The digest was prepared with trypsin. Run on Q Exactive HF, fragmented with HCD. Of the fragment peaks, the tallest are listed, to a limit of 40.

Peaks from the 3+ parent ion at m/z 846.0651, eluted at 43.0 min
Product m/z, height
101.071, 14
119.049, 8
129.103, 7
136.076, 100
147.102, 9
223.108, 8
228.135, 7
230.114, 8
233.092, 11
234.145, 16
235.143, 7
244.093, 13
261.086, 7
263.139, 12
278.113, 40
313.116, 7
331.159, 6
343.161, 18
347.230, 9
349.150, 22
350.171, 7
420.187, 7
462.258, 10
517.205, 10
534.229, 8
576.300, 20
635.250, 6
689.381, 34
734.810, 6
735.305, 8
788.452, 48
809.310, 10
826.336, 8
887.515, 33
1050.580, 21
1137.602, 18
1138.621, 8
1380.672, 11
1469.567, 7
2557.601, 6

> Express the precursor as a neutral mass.
It comes to 2535.173 Da, via (m/z − 1.00728) × 3.

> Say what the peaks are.
234.145 y2 +SK
347.230 y3 +I
462.258 y4 +D
576.300 y5 +N
689.381 y6 +L
788.452 y7 +V
887.515 y8 +V
1050.580 y9 +Y
1137.602 y10 +S
278.113 b2 +YN
349.150 b3 +A
420.187 b4 +A
534.229 b5 +N
826.336 b7 +YE
129.103 y1-H2O
261.086 b2-NH3
517.205 b5-NH3
809.310 b7-NH3
1469.567 b13-NH3
228.135 int(LN)
230.114 int(TQ)
235.143 int(YV-CO)
244.093 int(QD)
263.139 int(YV)
331.159 int(TTQ)
343.161 int(LND)
350.171 int(SYV)
101.071 immonium Q
136.076 immonium Y

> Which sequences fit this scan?
- YNAANYETTQDQSYVVLNDISK (prob. 99%)

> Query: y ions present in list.
y2, y3, y4, y5, y6, y7, y8, y9 and y10.

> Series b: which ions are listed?
b2, b3, b4, b5 and b7.

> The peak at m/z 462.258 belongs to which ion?
Ion: y4. m/z: 462.258. Corresponds to the last 4 residues (DISK), charge 1+.

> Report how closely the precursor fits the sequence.
The calculated value is m/z 846.0661, and the resulting error is -1.2 ppm.